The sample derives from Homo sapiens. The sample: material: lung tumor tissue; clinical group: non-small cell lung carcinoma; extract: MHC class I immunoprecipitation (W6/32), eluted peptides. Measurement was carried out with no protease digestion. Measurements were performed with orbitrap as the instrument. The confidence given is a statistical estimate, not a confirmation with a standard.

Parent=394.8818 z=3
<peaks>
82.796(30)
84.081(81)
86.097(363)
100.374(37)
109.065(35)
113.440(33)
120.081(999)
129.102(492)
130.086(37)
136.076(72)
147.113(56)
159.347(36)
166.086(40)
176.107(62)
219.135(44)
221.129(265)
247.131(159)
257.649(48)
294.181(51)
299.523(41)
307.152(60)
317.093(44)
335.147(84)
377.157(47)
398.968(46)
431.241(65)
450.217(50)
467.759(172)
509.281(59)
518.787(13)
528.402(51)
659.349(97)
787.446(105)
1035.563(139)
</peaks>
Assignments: 147.113 y_1 +K, 294.181 y_2 +F, 431.241 y_3 +H, 659.349 y_5 +DL, 787.446 y_6 +K, 467.759 y_7++ +F, 1035.563 y_8 +T, 129.102 y_1-H2O, 130.086 y_1-NH3, 509.281 y_8-H2O++, 221.129 a_2, 84.081 immonium K-NH3, 86.097 immonium L/I, 120.081 immonium F
Putative peptide: FTFKDLHFK (confident)
PTMs: none
Formula: C59H83N13O13
Theoretical neutral mass: 1181.6233 Da
Precursor mass error: +0.2 ppm
Bonds covered: 7 of 8
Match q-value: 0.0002
Neutral mass: 1181.624 Da